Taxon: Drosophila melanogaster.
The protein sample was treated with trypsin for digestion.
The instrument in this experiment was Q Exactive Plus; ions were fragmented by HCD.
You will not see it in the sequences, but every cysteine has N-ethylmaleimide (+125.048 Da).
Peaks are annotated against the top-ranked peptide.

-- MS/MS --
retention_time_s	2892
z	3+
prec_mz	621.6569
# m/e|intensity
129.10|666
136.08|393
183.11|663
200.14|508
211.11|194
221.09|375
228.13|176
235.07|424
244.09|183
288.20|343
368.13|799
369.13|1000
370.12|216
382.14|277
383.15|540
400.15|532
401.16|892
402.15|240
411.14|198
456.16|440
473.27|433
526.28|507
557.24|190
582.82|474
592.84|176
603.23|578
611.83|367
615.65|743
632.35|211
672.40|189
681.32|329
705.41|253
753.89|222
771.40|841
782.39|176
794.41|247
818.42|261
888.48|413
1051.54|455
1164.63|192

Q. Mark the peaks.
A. 129.10 -> y1-H2O+; 136.08 -> immonium Y; 200.14 -> a2+; 211.11 -> b2-NH3+; 228.13 -> b2+; 473.27 -> y4+; 526.28 -> y9++; 582.82 -> y10++; 615.65 -> p-H2O+++; 632.35 -> y11++; 672.40 -> y6+; 681.32 -> b6-H2O+; 753.89 -> y13++; 794.41 -> b7-H2O+; 818.42 -> y14++; 888.48 -> y8+; 1051.54 -> y9+; 1164.63 -> y10+

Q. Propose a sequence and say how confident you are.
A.
#1 QVENEVIYSEAKPTQK	high, 99%